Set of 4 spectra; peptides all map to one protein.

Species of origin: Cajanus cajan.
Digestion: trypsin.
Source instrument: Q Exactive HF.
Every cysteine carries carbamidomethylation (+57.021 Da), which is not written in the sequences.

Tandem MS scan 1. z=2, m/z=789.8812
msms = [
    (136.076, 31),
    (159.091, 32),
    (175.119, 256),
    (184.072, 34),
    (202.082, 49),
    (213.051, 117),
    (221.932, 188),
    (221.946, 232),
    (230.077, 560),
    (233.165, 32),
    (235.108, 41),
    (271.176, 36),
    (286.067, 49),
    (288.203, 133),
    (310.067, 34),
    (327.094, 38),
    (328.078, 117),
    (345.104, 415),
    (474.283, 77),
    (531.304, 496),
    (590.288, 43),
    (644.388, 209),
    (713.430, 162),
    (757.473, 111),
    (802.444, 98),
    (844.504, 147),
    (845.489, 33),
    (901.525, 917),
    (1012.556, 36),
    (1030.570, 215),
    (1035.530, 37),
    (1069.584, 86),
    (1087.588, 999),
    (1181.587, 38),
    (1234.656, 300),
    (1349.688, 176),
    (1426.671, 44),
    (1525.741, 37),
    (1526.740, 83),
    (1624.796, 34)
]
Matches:
* NDDFGEGSLIGWLR [0.99]
Interpreted peaks:
159.091 → imm W
175.119 → y1
202.082 → a2
213.051 → b2-NH3
230.077 → b2
271.176 → y2-NH3
288.203 → y2
327.094 → b3-H2O
328.078 → b3-NH3
345.104 → b3
474.283 → y3
531.304 → y4
644.388 → y5
757.473 → y6
844.504 → y7
901.525 → y8
1012.556 → y9-H2O
1030.570 → y9
1069.584 → y10-H2O
1087.588 → y10
1234.656 → y11
1349.688 → y12

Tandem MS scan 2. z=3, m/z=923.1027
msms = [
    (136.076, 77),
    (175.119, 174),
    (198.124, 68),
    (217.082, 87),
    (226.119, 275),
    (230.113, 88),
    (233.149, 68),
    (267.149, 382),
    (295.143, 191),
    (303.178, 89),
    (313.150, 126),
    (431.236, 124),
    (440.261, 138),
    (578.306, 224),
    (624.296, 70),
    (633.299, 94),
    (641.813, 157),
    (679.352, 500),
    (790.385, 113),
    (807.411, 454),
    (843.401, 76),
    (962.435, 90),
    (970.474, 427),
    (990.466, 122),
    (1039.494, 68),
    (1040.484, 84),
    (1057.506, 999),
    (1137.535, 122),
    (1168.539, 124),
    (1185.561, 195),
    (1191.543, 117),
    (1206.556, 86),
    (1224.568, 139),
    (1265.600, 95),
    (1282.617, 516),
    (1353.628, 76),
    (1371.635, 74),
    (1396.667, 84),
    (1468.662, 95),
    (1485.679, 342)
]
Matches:
* FFTQTLDHFSFNPQSYQTFQQR [0.99]
Interpreted peaks:
136.076 → imm Y
175.119 → y1
198.124 → internal PQ-CO
226.119 → internal PQ
230.113 → internal TQ
267.149 → a2
295.143 → b2
303.178 → y2
313.150 → internal PQS
431.236 → y3
578.306 → y4
633.299 → y10-NH3²⁺
641.813 → y10²⁺
679.352 → y5
790.385 → y6-NH3
807.411 → y6
970.474 → y7
990.466 → b8
1039.494 → y8-H2O
1040.484 → y8-NH3
1057.506 → y8
1137.535 → b9
1168.539 → y9-NH3
1185.561 → y9
1206.556 → b10-H2O
1224.568 → b10
1265.600 → y10-NH3
1282.617 → y10
1353.628 → b11-H2O
1371.635 → b11
1396.667 → y11
1468.662 → b12-NH3
1485.679 → b12

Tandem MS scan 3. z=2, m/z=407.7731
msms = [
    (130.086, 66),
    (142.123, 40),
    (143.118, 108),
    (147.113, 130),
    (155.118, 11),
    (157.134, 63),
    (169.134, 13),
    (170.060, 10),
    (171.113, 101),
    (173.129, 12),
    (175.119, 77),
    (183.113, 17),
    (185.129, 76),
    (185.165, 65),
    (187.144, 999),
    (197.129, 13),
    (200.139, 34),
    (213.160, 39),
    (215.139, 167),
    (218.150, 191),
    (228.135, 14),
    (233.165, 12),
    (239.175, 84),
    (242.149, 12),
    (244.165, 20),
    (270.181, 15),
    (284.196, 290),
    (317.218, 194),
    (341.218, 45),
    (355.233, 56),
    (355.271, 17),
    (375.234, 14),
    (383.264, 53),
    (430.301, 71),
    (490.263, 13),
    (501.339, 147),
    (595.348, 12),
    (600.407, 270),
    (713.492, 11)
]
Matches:
* TLVAIVAK [0.99]
Interpreted peaks:
130.086 → y1-NH3
143.118 → internal VA-CO
147.113 → y1
157.134 → internal AI-CO
171.113 → internal VA
185.129 → internal AI
185.165 → internal LV-CO
187.144 → a2
197.129 → b2-H2O
200.139 → y2-H2O
213.160 → internal LV
215.139 → b2
218.150 → y2
284.196 → internal LVA
317.218 → y3
355.233 → internal AIVA
383.264 → internal VAIV
430.301 → y4
501.339 → y5
600.407 → y6
713.492 → y7

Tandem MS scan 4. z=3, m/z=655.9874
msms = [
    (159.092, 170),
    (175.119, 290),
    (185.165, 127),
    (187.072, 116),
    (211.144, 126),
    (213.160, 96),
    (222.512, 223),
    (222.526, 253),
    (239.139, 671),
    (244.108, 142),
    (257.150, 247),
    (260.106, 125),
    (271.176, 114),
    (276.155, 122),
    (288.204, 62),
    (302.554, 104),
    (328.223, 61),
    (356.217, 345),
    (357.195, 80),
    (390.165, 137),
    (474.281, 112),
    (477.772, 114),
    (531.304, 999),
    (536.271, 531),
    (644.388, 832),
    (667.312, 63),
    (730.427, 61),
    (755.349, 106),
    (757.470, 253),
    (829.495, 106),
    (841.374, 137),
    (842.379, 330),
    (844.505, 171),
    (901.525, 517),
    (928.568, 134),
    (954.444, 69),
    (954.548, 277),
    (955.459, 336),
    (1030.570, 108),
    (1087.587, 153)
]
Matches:
* VCKNDDFGEGSLIGWLR [0.99]
Interpreted peaks:
159.092 → imm W
175.119 → y1
187.072 → internal GE
244.108 → internal GW
260.106 → b2
271.176 → y2-NH3
288.204 → y2
357.195 → internal IGW
474.281 → y3
531.304 → y4
644.388 → y5
757.470 → y6
844.505 → y7
901.525 → y8
1030.570 → y9
1087.587 → y10

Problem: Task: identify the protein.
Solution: Lysosomal Pro-X carboxypeptidase (KK1_029743, A0A151S1A0).

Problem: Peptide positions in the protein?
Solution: FFTQTLDHFSFNPQSYQTFQQR (58-79), VCKNDDFGEGSLIGWLR (275-291), NDDFGEGSLIGWLR (278-291), TLVAIVAK (458-465).

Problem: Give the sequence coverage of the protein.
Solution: The peptides include 47 of the 510 residues of the protein (9%).